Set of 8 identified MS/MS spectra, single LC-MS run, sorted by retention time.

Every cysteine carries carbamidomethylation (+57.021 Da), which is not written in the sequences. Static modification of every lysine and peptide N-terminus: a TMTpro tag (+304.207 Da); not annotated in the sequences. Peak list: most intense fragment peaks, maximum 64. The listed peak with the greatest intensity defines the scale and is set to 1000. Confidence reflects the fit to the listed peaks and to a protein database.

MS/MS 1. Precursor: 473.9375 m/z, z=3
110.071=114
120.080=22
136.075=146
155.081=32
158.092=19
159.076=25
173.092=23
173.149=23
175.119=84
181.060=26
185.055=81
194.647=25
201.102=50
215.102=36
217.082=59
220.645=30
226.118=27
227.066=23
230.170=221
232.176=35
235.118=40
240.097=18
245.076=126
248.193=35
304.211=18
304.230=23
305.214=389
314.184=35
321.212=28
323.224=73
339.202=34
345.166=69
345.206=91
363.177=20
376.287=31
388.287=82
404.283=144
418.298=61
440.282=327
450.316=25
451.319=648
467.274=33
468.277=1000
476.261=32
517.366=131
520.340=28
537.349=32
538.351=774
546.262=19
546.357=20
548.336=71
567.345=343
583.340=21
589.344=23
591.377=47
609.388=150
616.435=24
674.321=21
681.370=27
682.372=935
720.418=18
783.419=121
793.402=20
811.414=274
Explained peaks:
* 451.319 = y1
* 538.351 = y2
* 609.388 = y3
* 468.277 = b1
* 567.345 = b2
* 682.372 = b3
* 811.414 = b4
* 520.340 = y2-H2O
* 591.377 = y3-H2O
* 720.418 = y4-H2O
* 793.402 = b4-H2O
* 440.282 = a1
* 783.419 = a4
* 159.076 = internal AS
* 215.102 = internal VD
* 217.082 = internal DE-CO
* 227.066 = internal DE-H2O
* 245.076 = internal DE
* 136.075 = imm(Y)
* 305.214 = cleaved tag
Top hit: YVDEASK
P(correct): 99%
Precursor error: +0.3 ppm | Share of listed intensity explained: 72% | Source protein: Small ribosomal subunit protein uS9 (Rps16, P14131) | Residues the ladder does not order: none

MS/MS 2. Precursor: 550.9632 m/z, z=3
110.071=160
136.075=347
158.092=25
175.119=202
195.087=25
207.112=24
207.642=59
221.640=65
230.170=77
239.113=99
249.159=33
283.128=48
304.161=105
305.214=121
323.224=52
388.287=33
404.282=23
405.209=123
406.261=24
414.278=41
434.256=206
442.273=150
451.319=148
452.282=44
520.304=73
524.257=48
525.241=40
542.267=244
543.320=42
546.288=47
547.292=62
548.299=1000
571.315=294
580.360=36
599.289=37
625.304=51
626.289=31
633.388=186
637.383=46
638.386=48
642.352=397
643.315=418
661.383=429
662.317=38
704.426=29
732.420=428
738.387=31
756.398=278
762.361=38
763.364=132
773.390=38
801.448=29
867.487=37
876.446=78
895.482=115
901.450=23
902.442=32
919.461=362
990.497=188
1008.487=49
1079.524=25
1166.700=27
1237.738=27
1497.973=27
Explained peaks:
* 175.119 = y1
* 304.161 = y2
* 405.209 = y3
* 542.267 = y4
* 643.315 = y5
* 756.398 = y6
* 919.461 = y7
* 990.497 = y8
* 434.256 = b1
* 548.299 = b2
* 661.383 = b3
* 732.420 = b4
* 895.482 = b5
* 158.092 = y1-NH3
* 524.257 = y4-H2O
* 525.241 = y4-NH3
* 625.304 = y5-H2O
* 626.289 = y5-NH3
* 738.387 = y6-H2O
* 901.450 = y7-H2O
* 902.442 = y7-NH3
* 406.261 = a1
* 520.304 = a2
* 633.388 = a3
* 704.426 = a4
* 867.487 = a5
* 239.113 = internal TH
* 110.071 = imm(H)
* 136.075 = imm(Y)
* 305.214 = cleaved tag
Top hit: ENIAYLTHTER
P(correct): 99%
Precursor error: -1.2 ppm | Share of listed intensity explained: 70% | Source protein: Tuftelin-interacting protein 11 (Tfip11, Q9ERA6) | Residues the ladder does not order: none
Likely co-fragmented peptide: HEAMITDLEER (3+), giving y4 546.288, b2 571.315, b3 642.352, y6 762.361, b4 773.390

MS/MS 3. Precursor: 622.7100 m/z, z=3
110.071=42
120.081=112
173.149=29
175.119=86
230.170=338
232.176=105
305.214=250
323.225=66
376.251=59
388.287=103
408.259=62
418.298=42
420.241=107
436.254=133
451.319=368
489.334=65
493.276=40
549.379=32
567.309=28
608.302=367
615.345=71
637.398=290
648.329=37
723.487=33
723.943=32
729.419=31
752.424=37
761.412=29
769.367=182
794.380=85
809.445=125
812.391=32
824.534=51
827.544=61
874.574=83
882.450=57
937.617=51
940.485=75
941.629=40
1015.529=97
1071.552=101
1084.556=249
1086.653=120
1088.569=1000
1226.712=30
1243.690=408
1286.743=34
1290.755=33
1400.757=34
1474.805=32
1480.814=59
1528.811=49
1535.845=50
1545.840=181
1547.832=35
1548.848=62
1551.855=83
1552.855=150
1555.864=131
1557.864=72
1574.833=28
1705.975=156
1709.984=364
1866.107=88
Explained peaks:
* 451.319 = y1
* 549.379 = y4²⁺
* 723.943 = y7²⁺
* 420.241 = b1
* 567.309 = b2
* 769.367 = b4
* 882.450 = b5
* 1866.107 = precursor
* 120.081 = imm(F)
* 305.214 = cleaved tag
Top hit: DFSDITKK
P(correct): 90%
Precursor error: +0.1 ppm | Share of listed intensity explained: 17% | Source protein: Nucleolar RNA helicase 2 (Ddx21, Q9JIK5) | Residues the ladder does not order: S3-D4, T6-K7

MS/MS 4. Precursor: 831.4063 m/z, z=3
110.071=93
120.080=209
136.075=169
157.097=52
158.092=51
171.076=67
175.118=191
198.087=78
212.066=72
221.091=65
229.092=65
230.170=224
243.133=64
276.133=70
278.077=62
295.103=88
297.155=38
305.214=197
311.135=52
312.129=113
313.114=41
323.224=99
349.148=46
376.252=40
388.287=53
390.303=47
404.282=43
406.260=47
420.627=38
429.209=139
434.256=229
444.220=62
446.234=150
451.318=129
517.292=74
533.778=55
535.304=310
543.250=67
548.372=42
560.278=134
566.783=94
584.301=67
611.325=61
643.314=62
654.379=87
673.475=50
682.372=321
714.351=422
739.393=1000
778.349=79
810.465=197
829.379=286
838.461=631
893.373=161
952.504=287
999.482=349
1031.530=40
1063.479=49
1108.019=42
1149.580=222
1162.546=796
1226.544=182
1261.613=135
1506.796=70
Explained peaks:
* 175.118 = y1
* 446.234 = y4
* 560.278 = y5
* 778.349 = y7
* 893.373 = y8
* 1063.479 = y10
* 1226.544 = y11
* 434.256 = b1
* 535.304 = b2
* 682.372 = b3
* 739.393 = b4
* 838.461 = b5
* 952.504 = b6
* 158.092 = y1-NH3
* 429.209 = y4-NH3
* 543.250 = y5-NH3
* 643.314 = y6-CH4SO
* 714.351 = y7-CH4SO
* 829.379 = y8-CH4SO
* 999.482 = y10-CH4SO
* 1162.546 = y11-CH4SO
* 1261.613 = y12-CH4SO
* 517.292 = b2-H2O
* 1149.580 = b8-H2O
* 406.260 = a1
* 654.379 = a3
* 810.465 = a5
* 157.097 = internal GV
* 221.091 = internal YG
* 229.092 = internal NN
* 120.080 = imm(F)
* 136.075 = imm(Y)
* 305.214 = cleaved tag
Top hit: ETFGVNNTVYGIDAM(ox)NPSSR
P(correct): 99%
Precursor error: -0.1 ppm | Share of listed intensity explained: 78% | Residues the ladder does not order: N7-V9, G11-I12, A14-M15, P17-S19

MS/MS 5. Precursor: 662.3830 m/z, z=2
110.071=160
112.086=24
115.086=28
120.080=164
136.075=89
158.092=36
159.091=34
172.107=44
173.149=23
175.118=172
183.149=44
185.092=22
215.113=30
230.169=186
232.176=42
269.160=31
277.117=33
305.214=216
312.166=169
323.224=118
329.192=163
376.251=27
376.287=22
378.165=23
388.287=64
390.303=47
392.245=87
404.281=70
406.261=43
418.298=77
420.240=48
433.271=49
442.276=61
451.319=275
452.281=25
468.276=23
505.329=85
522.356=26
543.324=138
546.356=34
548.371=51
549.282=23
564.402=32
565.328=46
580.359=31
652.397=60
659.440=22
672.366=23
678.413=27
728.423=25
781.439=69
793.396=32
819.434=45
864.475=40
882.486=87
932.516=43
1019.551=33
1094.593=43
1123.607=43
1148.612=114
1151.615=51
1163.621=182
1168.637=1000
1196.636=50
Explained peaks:
* 175.118 = y1
* 329.192 = y3
* 442.276 = y4
* 543.324 = y5
* 672.366 = y6
* 819.434 = y7
* 932.516 = y8
* 392.245 = b1
* 505.329 = b2
* 652.397 = b3
* 781.439 = b4
* 882.486 = b5
* 158.092 = y1-NH3
* 215.113 = y2-NH3
* 312.166 = y3-NH3
* 864.475 = b5-H2O
* 378.165 = internal FET
* 112.086 = imm(R-NH3)
* 120.080 = imm(F)
* 305.214 = cleaved tag
Top hit: SLFETLPGR
P(correct): 99%
Precursor error: -0.3 ppm | Share of listed intensity explained: 33% | Source protein: Integrator complex subunit 10 (Ints10, Q8K2A7) | Residues the ladder does not order: P7-G8

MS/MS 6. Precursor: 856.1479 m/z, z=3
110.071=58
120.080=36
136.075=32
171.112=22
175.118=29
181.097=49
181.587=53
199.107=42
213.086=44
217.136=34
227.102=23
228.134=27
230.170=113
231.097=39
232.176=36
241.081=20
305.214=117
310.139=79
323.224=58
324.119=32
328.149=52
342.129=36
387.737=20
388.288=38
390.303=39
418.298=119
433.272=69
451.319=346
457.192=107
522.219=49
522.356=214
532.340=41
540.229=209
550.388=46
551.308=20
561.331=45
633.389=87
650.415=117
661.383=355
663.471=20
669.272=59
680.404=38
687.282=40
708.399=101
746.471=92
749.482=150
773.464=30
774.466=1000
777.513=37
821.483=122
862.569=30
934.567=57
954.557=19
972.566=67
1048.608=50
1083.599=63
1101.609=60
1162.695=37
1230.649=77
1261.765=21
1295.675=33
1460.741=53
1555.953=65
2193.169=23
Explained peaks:
* 451.319 = y1
* 522.356 = y2
* 650.415 = y3
* 749.482 = y4
* 862.569 = y5
* 418.298 = b1
* 532.340 = b2
* 661.383 = b3
* 774.466 = b4
* 972.566 = b6
* 1101.609 = b7
* 1230.649 = b8
* 1460.741 = b10
* 954.557 = b6-H2O
* 1083.599 = b7-H2O
* 390.303 = a1
* 633.389 = a3
* 746.471 = a4
* 171.112 = internal PT-CO
* 181.097 = internal PT-H2O
* 199.107 = internal PT
* 213.086 = internal TE-H2O
* 228.134 = internal VQ
* 231.097 = internal TE
* 310.139 = internal PTE-H2O
* 328.149 = internal PTE
* 457.192 = internal PTEE
* 687.282 = internal PTEETE
* 305.214 = cleaved tag
Top hit: INELPTEETEIMIVQAK
P(correct): 99%
Precursor error: -0.1 ppm | Share of listed intensity explained: 67% | Source protein: Bromodomain-containing protein 4 (Brd4, Q9ESU6) | Residues the ladder does not order: P5-T6, T9-E10, I11-M12

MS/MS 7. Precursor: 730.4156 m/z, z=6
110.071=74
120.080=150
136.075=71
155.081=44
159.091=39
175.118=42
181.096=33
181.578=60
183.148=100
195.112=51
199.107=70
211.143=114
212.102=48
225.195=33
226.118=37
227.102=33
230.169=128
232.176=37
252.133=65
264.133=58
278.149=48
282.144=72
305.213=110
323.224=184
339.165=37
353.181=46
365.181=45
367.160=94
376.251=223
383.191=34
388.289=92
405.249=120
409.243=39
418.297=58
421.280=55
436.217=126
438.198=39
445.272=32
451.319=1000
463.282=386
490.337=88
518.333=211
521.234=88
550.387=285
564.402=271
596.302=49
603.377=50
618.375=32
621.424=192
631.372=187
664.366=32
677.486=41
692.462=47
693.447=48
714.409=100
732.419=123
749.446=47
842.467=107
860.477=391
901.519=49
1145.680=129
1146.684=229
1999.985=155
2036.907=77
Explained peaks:
* 451.319 = y1
* 550.387 = y2
* 621.424 = y3
* 692.462 = y4
* 1145.680 = y9
* 376.251 = b1
* 463.282 = b2
* 631.372 = b4
* 732.419 = b5
* 860.477 = b6
* 445.272 = b2-H2O
* 714.409 = b5-H2O
* 842.467 = b6-H2O
* 603.377 = a4
* 155.081 = internal PG
* 181.096 = internal TP-H2O
* 183.148 = internal PL-CO
* 195.112 = internal PP
* 199.107 = internal TP
* 211.143 = internal PL
* 226.118 = internal QP
* 252.133 = internal PGP
* 264.133 = internal PPS-H2O
* 282.144 = internal PPS
* 353.181 = internal TPGP
* 367.160 = internal PGPD
* 383.191 = internal PPST
* 405.249 = internal PPPL
* 409.243 = internal PTPL
* 421.280 = internal PPLL
* 438.198 = internal PGPDA
* 518.333 = internal PPPLL
* 305.213 = cleaved tag
Top hit: ASPATQPPPLLPPSTPGPDATVVGSAPTPLLPPSATAAVK
P(correct): 90%
Precursor error: +0.2 ppm | Share of listed intensity explained: 65% | Source protein: KH domain-containing, RNA-binding, signal transduction-associated protein 1 (Khdrbs1, Q60749) | Residues the ladder does not order: P3-A4, P7-L31, P32-T36

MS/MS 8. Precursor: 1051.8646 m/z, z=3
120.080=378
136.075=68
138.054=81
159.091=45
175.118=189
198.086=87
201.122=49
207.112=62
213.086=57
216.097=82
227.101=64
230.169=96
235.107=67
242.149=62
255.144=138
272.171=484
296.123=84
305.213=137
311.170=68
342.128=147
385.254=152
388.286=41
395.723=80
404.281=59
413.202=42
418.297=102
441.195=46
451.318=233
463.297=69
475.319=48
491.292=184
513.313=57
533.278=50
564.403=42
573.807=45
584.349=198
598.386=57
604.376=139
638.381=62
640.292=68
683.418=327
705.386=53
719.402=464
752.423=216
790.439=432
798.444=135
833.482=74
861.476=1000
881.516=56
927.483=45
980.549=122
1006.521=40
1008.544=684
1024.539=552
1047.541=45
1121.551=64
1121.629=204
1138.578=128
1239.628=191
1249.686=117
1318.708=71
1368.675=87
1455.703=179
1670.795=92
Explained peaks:
* 175.118 = y1
* 272.171 = y2
* 385.254 = y3
* 513.313 = y4
* 584.349 = y5
* 683.418 = y6
* 798.444 = y7
* 927.483 = y8
* 1024.539 = y9
* 1138.578 = y10
* 1239.628 = y11
* 1368.675 = y12
* 1455.703 = y13
* 1670.795 = y15
* 491.292 = b1
* 604.376 = b2
* 719.402 = b3
* 790.439 = b4
* 861.476 = b5
* 1008.544 = b6
* 1121.629 = b7
* 1249.686 = b8
* 255.144 = y2-NH3
* 1006.521 = y9-H2O
* 1121.551 = y10-NH3
* 1318.708 = b9-H2O
* 463.297 = a1
* 833.482 = a5
* 980.549 = a6
* 198.086 = internal QS-H2O
* 207.112 = internal SF-CO
* 216.097 = internal QS
* 227.101 = internal PE
* 235.107 = internal SF
* 242.149 = internal LQ
* 342.128 = internal PED
* 441.195 = internal PEDV
* 640.292 = internal PEDVAQ
* 120.080 = imm(F)
* 159.091 = imm(W)
* 305.213 = cleaved tag
Top hit: WLDAAFLQSFSQSETNPEDVAQLPR
P(correct): 99%
Precursor error: -0.6 ppm | Share of listed intensity explained: 82% | Source protein: Exostosin-like 1 (Extl1, Q9JKV7) | Residues the ladder does not order: S9-F10, S11-Q12

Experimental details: The sample under study is from Mus musculus. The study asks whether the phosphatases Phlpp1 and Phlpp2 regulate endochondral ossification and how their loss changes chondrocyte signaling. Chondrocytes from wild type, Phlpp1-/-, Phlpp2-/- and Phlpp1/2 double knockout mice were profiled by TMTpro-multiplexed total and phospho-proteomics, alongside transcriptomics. The proteins underwent trypsin digestion. Instrument = Orbitrap Fusion Lumos.